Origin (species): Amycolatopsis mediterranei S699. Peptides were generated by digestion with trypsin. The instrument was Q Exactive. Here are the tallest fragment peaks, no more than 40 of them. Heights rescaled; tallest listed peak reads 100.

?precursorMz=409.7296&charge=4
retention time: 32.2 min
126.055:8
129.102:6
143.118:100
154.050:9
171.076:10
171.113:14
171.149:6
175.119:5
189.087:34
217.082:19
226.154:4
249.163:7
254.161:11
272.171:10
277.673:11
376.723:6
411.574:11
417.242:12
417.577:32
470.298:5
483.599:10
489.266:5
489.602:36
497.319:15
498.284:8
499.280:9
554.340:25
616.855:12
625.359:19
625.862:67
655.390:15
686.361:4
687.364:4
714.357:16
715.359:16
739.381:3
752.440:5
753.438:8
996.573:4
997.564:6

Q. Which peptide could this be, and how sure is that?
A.
1. GLSEPRPFPTGPKPR, 99%

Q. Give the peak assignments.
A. y(1) 175.119, y(2) 272.171, y(4) 497.319, y(4)^2 249.163, y(5) 554.340, y(5)^2 277.673, y(6) 655.390, y(7) 752.440, y(7)^2 376.723, y(11)^2 625.359, y(11)^3 417.242, y(13)^3 489.266, b(2) 171.113, y(2)-H2O 254.161, a(2) 143.118, int SE-CO 189.087, int SE 217.082, int PK 226.154, int PRPF 498.284

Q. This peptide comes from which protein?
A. Glycine amidinotransferase (RAM_32010, A0A9R0P264), residues 43 to 57.

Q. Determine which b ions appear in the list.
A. b2.